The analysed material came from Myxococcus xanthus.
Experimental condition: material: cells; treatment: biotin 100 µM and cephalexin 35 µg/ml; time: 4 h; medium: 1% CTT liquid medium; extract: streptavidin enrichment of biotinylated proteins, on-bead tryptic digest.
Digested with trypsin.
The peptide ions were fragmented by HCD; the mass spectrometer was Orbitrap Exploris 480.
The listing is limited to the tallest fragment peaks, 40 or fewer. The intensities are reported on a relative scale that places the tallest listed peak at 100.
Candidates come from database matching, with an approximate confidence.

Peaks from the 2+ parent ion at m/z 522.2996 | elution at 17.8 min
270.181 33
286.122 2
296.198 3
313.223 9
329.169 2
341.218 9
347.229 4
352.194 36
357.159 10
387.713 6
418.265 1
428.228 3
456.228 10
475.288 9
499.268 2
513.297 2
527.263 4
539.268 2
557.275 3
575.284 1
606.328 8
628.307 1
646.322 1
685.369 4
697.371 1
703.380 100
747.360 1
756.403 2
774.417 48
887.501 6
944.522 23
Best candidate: VGIAPMGAVTK
Match probability: 99%
Mods: none
Elemental formula: C46H82N12O13S
Calculated mass: 1042.5845 Da
Intensity explained: 94%
Bond coverage: 8 of 10
Observed mass: 1042.585 Da
Order not shown by the fragments: V9-K11
Fragment assignments:
270.181 33 b3
286.122 2 PMG internal
296.198 3 ?
313.223 9 a4
329.169 2 ?
341.218 9 b4
347.229 4 y3
352.194 36 y7 2+
357.159 10 APMG internal
387.713 6 y8 2+
418.265 1 y4
428.228 3 ?
456.228 10 PMGAV internal
475.288 9 y5
499.268 2 ?
513.297 2 prec-H2O 2+
527.263 4 ?
539.268 2 ?
557.275 3 PMGAVT internal
575.284 1 ?
606.328 8 y6
628.307 1 ?
646.322 1 ?
685.369 4 y7-H2O
697.371 1 b8
703.380 100 y7
747.360 1 ?
756.403 2 y8-H2O
774.417 48 y8
887.501 6 y9
944.522 23 y10